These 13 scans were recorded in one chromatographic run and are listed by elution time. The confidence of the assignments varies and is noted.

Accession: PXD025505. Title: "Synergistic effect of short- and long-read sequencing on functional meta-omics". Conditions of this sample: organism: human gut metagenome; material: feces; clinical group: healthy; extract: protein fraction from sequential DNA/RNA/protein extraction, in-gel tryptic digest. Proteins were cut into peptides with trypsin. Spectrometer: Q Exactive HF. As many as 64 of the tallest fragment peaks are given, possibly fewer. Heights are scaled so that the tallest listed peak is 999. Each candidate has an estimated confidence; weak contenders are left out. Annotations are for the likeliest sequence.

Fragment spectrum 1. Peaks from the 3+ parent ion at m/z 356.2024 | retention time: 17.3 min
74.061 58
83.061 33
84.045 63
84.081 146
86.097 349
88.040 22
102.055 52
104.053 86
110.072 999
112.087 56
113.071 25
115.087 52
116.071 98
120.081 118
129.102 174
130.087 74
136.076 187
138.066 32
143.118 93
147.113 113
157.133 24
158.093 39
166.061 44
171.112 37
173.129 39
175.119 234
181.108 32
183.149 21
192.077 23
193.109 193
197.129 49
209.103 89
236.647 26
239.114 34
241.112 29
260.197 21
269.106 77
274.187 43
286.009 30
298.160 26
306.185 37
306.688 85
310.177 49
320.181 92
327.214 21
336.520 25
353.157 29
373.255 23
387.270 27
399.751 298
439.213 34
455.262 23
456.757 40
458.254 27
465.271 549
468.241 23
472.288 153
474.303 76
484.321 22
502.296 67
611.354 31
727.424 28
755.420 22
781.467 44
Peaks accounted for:
mz,ion
175.119,y1
274.187,y2
472.288,y4
236.647,y4²⁺
399.751,y7²⁺
465.271,y8²⁺
269.106,b2
298.160,b5²⁺
158.093,y1-NH3
455.262,y4-NH3
781.467,y7-NH3
456.757,y8-NH3²⁺
241.112,a2
327.214,GVR[Methyl] internal
458.254,MGVR[Methyl] internal
74.061,imm T
104.053,imm M
110.072,imm H
112.087,imm R-NH3
Matches:
  HMGVR[Methyl]PTVR 60%
Measured neutral mass: 1065.585 Da

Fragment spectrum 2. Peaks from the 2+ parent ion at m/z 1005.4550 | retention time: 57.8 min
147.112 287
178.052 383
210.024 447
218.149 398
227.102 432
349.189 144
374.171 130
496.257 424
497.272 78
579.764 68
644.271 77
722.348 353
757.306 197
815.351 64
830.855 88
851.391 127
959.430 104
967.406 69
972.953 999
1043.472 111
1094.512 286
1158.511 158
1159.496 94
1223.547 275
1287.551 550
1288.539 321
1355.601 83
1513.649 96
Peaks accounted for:
mz,ion
147.112,y1
218.149,y2
349.189,y3
496.257,y4
722.348,y6
851.391,y7
1043.472,b9
1158.511,b10
579.764,b10²⁺
1287.551,b11
644.271,b11²⁺
1513.649,b13
830.855,b14²⁺
1094.512,b10-CH4SO
1223.547,b11-CH4SO
972.953,prec-CH4SO²⁺
227.102,PE internal
374.171,PEF internal
Matches:
  M[Oxidation]GIRPEDIDDEPEFMAK via the M+1 peak 90%
Modifications: oxidation on M1 | Theoretical neutral mass: 2007.8918 Da | Cleavages seen: 7 of 16 | Measured neutral mass: 2008.895 Da (M+1 peak) | Stretches of unproven order: M1-D9, P12-E13

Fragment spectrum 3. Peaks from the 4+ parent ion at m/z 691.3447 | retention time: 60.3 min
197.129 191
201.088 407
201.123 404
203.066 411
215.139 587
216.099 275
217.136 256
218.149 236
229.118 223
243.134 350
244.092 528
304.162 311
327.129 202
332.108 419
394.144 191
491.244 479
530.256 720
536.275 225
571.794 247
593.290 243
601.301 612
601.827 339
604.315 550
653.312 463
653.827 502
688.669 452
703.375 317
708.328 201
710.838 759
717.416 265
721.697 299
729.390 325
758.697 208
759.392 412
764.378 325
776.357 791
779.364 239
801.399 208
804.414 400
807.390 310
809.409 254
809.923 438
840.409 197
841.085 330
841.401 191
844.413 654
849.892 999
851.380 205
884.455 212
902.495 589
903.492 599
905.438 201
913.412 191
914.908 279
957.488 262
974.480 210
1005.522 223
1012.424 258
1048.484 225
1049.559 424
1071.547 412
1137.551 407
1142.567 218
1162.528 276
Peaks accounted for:
mz,ion
218.149,y2
703.375,y6
1048.484,y9
1162.528,y10
688.669,y18³⁺
721.697,y19³⁺
764.378,y20³⁺
807.390,y21³⁺
840.409,y22³⁺
243.134,b2
201.123,y2-NH3
1137.551,y20-NH3²⁺
215.139,a2
Matches:
  ELVEQVASRPYDVLNSEEAREEAK via the M+1 peak 70%
  ELVEQ[Deamidated]VASRPYDVLNSEEAREEAK 15%
Measured neutral mass: 2761.350 Da (M+1 peak)

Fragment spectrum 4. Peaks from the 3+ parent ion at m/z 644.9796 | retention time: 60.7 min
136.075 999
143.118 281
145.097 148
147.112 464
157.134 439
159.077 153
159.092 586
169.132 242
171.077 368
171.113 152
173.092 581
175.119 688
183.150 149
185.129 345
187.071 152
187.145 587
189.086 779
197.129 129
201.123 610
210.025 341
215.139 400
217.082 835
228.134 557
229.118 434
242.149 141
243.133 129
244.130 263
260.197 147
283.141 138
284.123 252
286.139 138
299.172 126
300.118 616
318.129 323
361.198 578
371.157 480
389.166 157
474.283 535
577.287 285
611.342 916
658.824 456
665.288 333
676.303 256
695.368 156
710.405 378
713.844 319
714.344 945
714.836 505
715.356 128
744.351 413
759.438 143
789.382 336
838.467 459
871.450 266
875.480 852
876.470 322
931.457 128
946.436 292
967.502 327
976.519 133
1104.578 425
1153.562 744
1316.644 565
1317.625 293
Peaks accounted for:
mz,ion
175.119,y1
361.198,y2
474.283,y3
611.342,y4
710.405,y5
838.467,y6
967.502,y7
1153.562,y9
577.287,y9²⁺
1316.644,y10
658.824,y10²⁺
217.082,b2
318.129,b3
389.166,b4
713.844,y11-H2O²⁺
714.344,y11-NH3²⁺
300.118,b3-H2O
371.157,b4-H2O
189.086,a2
143.118,AV-CO internal
145.097,TA-CO internal
159.077,GE-CO internal
171.113,AV internal
173.092,TA internal
187.071,GE internal
228.134,VQ internal
299.172,AVQ internal
136.075,imm Y
159.092,imm W
Matches:
  SETAVQYGEEQVHIWR via the M+1 peak 98%
Modifications: none | Theoretical neutral mass: 1930.9173 Da | Cleavages seen: 12 of 15 | Measured neutral mass: 1931.917 Da (M+1 peak) | Stretches of unproven order: S1-E2, V5-Q6, G8-E9

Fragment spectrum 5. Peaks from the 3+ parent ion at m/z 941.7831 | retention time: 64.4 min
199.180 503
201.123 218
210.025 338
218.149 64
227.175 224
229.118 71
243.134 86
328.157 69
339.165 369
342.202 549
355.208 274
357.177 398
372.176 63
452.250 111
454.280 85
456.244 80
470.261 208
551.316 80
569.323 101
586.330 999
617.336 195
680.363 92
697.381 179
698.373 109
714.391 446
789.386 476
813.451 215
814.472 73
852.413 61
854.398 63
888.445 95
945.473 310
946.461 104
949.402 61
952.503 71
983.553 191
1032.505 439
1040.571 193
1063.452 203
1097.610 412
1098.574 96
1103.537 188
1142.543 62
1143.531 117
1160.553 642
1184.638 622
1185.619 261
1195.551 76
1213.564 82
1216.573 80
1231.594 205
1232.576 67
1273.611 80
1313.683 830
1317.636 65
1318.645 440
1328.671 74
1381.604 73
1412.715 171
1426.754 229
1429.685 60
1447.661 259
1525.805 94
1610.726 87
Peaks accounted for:
mz,ion
218.149,y2
355.208,y3
454.280,y4
617.336,y5
789.386,y7
888.445,y8
945.473,y9
1032.505,y10
1103.537,y11
1160.553,y12
1231.594,y13
1318.645,y14
1447.661,y15
1610.726,y16
1063.452,y21²⁺
227.175,b2
342.202,b3
697.381,b7
201.123,y2-NH3
1142.543,y12-H2O
1143.531,y12-NH3
1429.685,y15-H2O
854.398,y17-NH3²⁺
1232.576,y25-NH3²⁺
680.363,b7-NH3
1195.551,b12-NH3
199.180,a2
229.118,LD internal
Matches:
  LLDLGNASGEQNYESAGASGVGDYVHAK via the M+1 peak 98%
Modifications: none | Theoretical neutral mass: 2821.3155 Da | Cleavages seen: 17 of 27 | Measured neutral mass: 2822.327 Da (M+1 peak) | Stretches of unproven order: L4-A7, S8-N12, G22-D23, A27-K28

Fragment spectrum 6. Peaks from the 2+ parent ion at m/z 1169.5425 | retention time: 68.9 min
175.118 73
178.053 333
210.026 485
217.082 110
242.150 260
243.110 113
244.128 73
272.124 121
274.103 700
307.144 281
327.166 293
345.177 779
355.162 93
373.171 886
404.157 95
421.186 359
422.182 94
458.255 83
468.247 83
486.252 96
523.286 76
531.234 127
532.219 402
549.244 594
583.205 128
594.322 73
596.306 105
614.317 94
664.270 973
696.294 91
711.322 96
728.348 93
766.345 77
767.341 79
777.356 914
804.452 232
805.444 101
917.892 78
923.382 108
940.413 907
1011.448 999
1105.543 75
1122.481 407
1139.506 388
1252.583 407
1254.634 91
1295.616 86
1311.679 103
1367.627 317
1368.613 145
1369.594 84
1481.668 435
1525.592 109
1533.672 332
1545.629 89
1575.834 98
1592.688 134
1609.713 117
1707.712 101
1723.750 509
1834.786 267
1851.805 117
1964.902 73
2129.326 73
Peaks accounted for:
mz,ion
307.144,y2
421.186,y3
549.244,y4
664.270,y5
777.356,y6
940.413,y7
1011.448,y8
1139.506,y9
1252.583,y10
1367.627,y11
1481.668,y12
1609.713,y13
1723.750,y14
1851.805,y15
1964.902,y16
217.082,b2
274.103,b3
373.171,b4
486.252,b5
614.317,b6
728.348,b7
404.157,y3-NH3
531.234,y4-H2O
532.219,y4-NH3
923.382,y7-NH3
1122.481,y9-NH3
1592.688,y13-NH3
1834.786,y15-NH3
917.892,y15-NH3²⁺
355.162,b4-H2O
468.247,b5-H2O
596.306,b6-H2O
711.322,b7-NH3
345.177,a4
242.150,IQ internal
243.110,QN internal
272.124,DGV internal
Matches:
  TDGVIQNQNDLQAYLDQNC[Carbamidomethyl]K via the M+1 peak 99%
Modifications: carbamidomethylation on C19 | Theoretical neutral mass: 2336.0703 Da | Cleavages seen: 17 of 19 | Measured neutral mass: 2337.070 Da (M+1 peak) | Stretches of unproven order: T1-D2, C19-K20

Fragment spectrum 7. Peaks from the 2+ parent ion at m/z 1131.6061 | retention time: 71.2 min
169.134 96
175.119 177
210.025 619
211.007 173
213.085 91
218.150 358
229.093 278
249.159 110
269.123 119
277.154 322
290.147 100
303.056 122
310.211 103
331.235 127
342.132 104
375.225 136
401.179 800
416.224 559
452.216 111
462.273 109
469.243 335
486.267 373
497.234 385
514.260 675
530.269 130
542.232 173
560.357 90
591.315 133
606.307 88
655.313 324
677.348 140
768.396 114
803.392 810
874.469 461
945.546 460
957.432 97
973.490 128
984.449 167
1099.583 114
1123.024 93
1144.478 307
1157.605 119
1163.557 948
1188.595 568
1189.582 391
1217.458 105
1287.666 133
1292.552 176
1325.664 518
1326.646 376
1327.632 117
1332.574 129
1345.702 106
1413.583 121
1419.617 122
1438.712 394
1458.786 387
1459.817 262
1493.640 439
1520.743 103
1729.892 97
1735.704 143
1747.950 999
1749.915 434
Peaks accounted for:
mz,ion
218.150,y2
331.235,y3
462.273,y4
591.315,y5
803.392,y7
973.490,y9
1188.595,y12
1325.664,y13
1438.712,y14
1747.950,y17
874.469,y17²⁺
401.179,b4
514.260,b5
1345.702,b14
1458.786,b15
269.123,b3-H2O
497.234,b5-NH3
486.267,a5
213.085,PD internal
229.093,NN internal
310.211,PLV internal
560.357,PLVLH internal
Matches:
  ATNNIPLVLHGGTGIPDEMIAK via the M+1 peak 99%
Modifications: none | Theoretical neutral mass: 2260.1886 Da | Cleavages seen: 12 of 21 | Measured neutral mass: 2261.198 Da (M+1 peak) | Stretches of unproven order: A1-N4, P6-V8, G11-T13, P16-D17, A21-K22

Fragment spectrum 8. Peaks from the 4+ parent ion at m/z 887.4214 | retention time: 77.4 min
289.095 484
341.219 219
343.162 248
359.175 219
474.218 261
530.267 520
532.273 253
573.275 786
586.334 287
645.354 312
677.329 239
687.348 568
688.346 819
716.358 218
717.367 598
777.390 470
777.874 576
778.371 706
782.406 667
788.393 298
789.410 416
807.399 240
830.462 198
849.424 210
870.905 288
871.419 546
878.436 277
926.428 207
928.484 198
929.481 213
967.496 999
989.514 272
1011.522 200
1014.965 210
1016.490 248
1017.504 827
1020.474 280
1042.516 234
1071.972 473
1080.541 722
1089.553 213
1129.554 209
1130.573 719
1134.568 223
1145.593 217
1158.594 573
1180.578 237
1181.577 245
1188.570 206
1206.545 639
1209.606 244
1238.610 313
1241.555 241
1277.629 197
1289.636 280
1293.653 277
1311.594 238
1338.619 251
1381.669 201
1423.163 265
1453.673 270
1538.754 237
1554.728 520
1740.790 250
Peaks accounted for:
mz,ion
532.273,y5
645.354,y6
782.406,y7
967.496,y9
1209.606,y11
1453.673,y13
1554.728,y14
777.874,y14²⁺
1740.790,y15
870.905,y15²⁺
1014.965,y17²⁺
1071.972,y18²⁺
359.175,b3
573.275,b5
1011.522,b10
1158.594,b11
1289.636,b12
926.428,y16-NH3²⁺
343.162,VQD internal
778.371,y14²⁺ 13C
Matches:
  MVQDVKPGGVFMINC[Carbamidomethyl]QWTDEELGQHLNAEAK via the M+2 peak 95%
Modifications: carbamidomethylation on C15 | Theoretical neutral mass: 3543.6585 Da | Cleavages seen: 15 of 30 | Measured neutral mass: 3545.656 Da (M+2 peak) | Stretches of unproven order: M1-Q3, D4-V5, K6-V10, C15-Q16, D19-E20, E21-L22, G23-Q24, N27-K31

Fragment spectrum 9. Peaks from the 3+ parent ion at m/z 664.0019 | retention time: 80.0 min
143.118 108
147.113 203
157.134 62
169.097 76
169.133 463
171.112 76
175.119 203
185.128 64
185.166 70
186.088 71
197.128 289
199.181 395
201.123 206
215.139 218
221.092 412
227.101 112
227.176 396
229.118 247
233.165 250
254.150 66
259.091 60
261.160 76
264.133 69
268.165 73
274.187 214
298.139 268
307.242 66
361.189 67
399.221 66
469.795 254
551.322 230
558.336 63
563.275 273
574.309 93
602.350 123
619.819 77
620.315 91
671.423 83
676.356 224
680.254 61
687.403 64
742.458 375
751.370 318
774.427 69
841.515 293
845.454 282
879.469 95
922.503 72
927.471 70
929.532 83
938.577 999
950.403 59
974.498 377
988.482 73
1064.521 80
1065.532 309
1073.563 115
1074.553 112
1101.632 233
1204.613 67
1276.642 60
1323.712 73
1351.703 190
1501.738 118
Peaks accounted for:
mz,ion
175.119,y1
274.187,y2
574.309,y4
687.403,y5
845.454,y7
974.498,y8
1073.563,y9
1204.613,y10
1501.738,y13
751.370,y13²⁺
221.092,b2
264.133,a3
268.165,APV internal
298.139,PEA internal
Matches:
  YGAPVPEAMVESALYHVR via the M+1 peak 99%
Modifications: none | Theoretical neutral mass: 1987.9826 Da | Cleavages seen: 10 of 17 | Measured neutral mass: 1988.984 Da (M+1 peak) | Stretches of unproven order: Y1-G2, A3-V5, P6-A8, S12-A13, Y15-H16

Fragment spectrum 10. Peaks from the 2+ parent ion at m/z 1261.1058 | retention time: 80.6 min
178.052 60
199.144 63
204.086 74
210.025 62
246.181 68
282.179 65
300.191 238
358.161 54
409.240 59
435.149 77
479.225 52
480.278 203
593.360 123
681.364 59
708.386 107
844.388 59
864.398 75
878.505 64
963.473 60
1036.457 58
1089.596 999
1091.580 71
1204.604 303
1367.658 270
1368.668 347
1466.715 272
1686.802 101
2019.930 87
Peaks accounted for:
mz,ion
246.181,y2
409.240,y3
480.278,y4
593.360,y5
708.386,y6
878.505,y8
1089.596,y10
1204.604,y11
1367.658,y12
1466.715,y13
1686.802,y15
199.144,b2
300.191,b3
282.179,b3-H2O
1036.457,b10-H2O
435.149,TMSD internal
1368.668,y12 13C
Matches:
  VVTMSDSNGYVYDPNGIDLAYVK via the M+1 peak 85%
  VVTMSDSN[Deamidated]GYVYDPNGIDLAYVK 10%
Modifications: none | Theoretical neutral mass: 2519.1890 Da | Cleavages seen: 13 of 22 | Measured neutral mass: 2520.197 Da (M+1 peak) | Stretches of unproven order: M4-N8, G9-Y10, P14-N15, G16-I17, V22-K23

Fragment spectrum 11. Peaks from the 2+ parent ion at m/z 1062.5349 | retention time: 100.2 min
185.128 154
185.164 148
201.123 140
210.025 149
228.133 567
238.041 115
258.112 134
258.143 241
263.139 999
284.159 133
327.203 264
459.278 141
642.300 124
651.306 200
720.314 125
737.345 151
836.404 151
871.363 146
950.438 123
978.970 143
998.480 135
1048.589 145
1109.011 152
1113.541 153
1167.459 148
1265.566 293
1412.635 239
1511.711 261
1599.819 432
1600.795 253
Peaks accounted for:
mz,ion
737.345,y7
836.404,y8
1265.566,y12
1412.635,y13
1511.711,y14
258.143,b3
720.314,y7-NH3
228.133,VGA internal
Matches:
  SGILQIVFGEENVGAEGFEK via the M+1 peak 85%
Modifications: none | Theoretical neutral mass: 2122.0582 Da | Cleavages seen: 6 of 19 | Measured neutral mass: 2123.055 Da (M+1 peak) | Stretches of unproven order: S1-I3, L4-I6, G9-N12, G14-K20

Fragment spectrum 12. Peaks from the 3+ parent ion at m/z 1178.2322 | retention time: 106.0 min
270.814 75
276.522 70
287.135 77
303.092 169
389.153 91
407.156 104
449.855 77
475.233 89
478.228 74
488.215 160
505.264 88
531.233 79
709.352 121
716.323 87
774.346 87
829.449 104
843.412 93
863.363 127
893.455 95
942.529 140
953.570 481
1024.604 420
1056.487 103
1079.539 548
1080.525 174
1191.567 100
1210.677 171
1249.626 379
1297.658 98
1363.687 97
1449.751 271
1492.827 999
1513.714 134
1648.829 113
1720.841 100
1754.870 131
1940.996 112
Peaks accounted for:
mz,ion
505.264,y4
709.352,y6
893.455,y8
1079.539,y10
1249.626,y12
1449.751,y14
1648.829,y16
1191.567,y23²⁺
1297.658,y25²⁺
1513.714,y29²⁺
407.156,b4
389.153,b4-H2O
488.215,b5-H2O
287.135,AQS internal
Matches:
  TGM[Oxidation]TVADMDLVEAN[Deamidated]EAFAAQSIAVGEALGFDKDK via the M+1 peak 65%
  TGM[Oxidation]TVADMDLVEANEAFAAQSIAVGEALGFDKDK via the M+2 peak 10%
  TGM[Oxidation]TVADMDLVEANEAFAAQ[Deamidated]SIAVGEALGFDKDK via the M+1 peak 10%
Measured neutral mass: 3531.675 Da (M+1 peak)

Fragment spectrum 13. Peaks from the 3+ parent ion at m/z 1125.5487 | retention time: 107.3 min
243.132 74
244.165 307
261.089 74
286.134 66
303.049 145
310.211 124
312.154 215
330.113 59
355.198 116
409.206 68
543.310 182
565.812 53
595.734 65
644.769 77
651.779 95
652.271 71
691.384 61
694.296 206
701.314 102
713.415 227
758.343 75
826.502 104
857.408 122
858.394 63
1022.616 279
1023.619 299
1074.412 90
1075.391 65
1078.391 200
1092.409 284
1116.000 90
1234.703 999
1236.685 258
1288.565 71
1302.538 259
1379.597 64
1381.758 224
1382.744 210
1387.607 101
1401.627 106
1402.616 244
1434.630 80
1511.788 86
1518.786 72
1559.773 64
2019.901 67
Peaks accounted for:
mz,ion
244.165,y2
543.310,y5
713.415,y7
826.502,y8
1022.616,y10
1234.703,y12
1381.758,y13
691.384,y13²⁺
1078.391,b10
1387.607,b13
355.198,y3-H2O
243.132,LE internal
310.211,PIV internal
312.154,DPV internal
409.206,PDPV internal
1023.619,y10 13C
Matches:
  TGDTLC[Carbamidomethyl]DEDAPIVLESM[Oxidation]EFPDPVIGIAVEPK via the M+1 peak 90%
Modifications: carbamidomethylation on C6 and oxidation on M17 | Theoretical neutral mass: 3372.5993 Da | Cleavages seen: 9 of 30 | Measured neutral mass: 3373.624 Da (M+1 peak) | Stretches of unproven order: T1-A10, P11-V13, L14-E18, P20-D21, P22-V23, G25-I26, A27-E29, P30-K31